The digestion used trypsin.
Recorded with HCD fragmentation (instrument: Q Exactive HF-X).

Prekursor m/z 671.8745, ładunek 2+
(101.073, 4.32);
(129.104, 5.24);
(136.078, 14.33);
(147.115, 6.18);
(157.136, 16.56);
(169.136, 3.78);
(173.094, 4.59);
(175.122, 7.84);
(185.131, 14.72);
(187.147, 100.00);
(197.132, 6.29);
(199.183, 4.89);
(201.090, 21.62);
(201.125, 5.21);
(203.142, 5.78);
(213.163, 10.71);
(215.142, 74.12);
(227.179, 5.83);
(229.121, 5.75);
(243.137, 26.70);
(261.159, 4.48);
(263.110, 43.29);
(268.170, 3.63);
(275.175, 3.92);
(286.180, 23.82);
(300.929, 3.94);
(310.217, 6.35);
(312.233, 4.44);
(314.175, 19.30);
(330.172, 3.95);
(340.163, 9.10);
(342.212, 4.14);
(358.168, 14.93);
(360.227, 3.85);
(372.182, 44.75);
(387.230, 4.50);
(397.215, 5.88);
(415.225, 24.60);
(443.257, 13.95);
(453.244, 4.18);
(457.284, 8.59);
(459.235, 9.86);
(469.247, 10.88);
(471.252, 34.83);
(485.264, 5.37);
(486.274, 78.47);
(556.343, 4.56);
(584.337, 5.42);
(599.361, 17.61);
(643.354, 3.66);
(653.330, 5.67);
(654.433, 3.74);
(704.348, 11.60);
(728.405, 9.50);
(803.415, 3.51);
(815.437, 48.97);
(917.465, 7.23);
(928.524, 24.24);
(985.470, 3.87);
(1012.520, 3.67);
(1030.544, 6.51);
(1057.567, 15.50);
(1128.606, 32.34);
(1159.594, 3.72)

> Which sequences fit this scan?
TLAEISELPNQK
Reliability: 99%

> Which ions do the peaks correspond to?
y1 147.12 | y2 275.18 | y4 486.27 | y5 599.36 | y6 728.41 | y7 815.44 | y8 928.52 | y9 1057.57 | y10 1128.61 | b2 215.14 | b3 286.18 | b4 415.23 | y1-H2O 129.10 | y4-NH3 469.25 | b2-H2O 197.13 | b3-H2O 268.17 | b4-H2O 397.22 | a2 187.15 | a4 387.23 | internal-AE-CO 173.09 | internal-AE 201.09 | internal-IS 201.13 | internal-EI 243.14 | internal-EIS 330.17 | internal-ISEL 443.26 | Q immonium 101.07
Probably mixed in: AIELNVSC[+57.0215]PNVK (2+), giving b2 185.13 | b3 314.18 | y3 360.23 | y4 457.28 | y6 704.35 | y7 803.42 | y8 917.47 | y9 1030.54 | y10 1159.59